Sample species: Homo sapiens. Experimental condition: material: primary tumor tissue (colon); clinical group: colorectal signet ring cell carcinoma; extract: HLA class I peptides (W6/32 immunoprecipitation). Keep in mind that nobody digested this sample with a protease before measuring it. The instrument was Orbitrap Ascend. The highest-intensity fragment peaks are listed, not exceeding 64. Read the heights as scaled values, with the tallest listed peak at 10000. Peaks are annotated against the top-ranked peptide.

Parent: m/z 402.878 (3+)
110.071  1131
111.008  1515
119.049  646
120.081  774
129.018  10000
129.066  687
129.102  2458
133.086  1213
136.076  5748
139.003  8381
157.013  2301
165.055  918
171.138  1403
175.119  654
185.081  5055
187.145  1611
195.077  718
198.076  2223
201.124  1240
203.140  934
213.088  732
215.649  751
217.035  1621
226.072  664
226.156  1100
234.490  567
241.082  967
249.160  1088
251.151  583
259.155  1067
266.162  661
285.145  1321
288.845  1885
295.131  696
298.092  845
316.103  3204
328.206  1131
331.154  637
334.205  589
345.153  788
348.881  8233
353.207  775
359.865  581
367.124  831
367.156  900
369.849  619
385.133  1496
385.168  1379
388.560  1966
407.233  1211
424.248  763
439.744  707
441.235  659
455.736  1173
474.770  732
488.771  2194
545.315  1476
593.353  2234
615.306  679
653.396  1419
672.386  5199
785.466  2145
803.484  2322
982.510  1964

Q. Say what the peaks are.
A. 136.076 [imm(Y)] | 672.386 [y5] | 785.466 [y6] | 407.233 [y3] | 110.071 [imm(H)] | 241.082 [b2-H2O] | 474.770 [y7++] | 359.865 [y8+++]

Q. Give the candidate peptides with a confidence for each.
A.
1. EEYIHKPKY (very high, 99%)